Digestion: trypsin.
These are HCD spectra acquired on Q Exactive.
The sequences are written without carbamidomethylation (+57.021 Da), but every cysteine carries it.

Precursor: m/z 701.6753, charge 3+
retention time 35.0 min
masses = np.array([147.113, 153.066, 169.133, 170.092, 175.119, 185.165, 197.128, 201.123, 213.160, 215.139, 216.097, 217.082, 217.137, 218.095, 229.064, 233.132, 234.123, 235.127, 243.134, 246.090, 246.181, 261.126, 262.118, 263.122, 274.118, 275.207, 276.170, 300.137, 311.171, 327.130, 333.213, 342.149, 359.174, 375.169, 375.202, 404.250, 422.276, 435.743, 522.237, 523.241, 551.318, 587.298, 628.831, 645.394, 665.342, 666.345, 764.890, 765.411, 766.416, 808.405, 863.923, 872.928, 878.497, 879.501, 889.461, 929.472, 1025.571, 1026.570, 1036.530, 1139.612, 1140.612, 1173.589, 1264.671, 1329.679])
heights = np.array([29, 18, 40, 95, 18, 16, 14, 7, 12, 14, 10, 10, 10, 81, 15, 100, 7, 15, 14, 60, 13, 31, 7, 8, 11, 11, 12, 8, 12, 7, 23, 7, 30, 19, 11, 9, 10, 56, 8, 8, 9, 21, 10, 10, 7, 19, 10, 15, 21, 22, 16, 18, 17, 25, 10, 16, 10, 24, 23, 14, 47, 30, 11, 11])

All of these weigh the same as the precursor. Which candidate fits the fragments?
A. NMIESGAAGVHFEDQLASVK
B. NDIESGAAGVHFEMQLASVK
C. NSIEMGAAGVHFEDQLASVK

A, NMIESGAAGVHFEDQLASVK.

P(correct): 99%
Matched peaks: y1 = 147.113; SGA internal = 216.097; a2 = 218.095; b2-NH3 = 229.064; b2 = 246.090; y2 = 246.181; y3 = 333.213; b3-NH3 = 342.149; b3 = 359.174; y4 = 404.250; y10++ = 587.298; y6 = 645.394; y12++ = 665.342; y15++ = 764.890; y16++ = 808.405; y17-H2O++ = 863.923; y17++ = 872.928; y8 = 889.461; y18++ = 929.472; y9 = 1036.530; y10 = 1173.589; y12 = 1329.679
Likely co-fragmented peptide: M[Oxidation]INFLVDEFKK, 2+, precursor 700.37. Ions: b2 = 261.126; y2 = 275.207; b3 = 375.169; y3 = 422.276; b4 = 522.237; y4 = 551.318; y5 = 666.345; y6 = 765.411; y7 = 878.497; y8 = 1025.571; y9 = 1139.612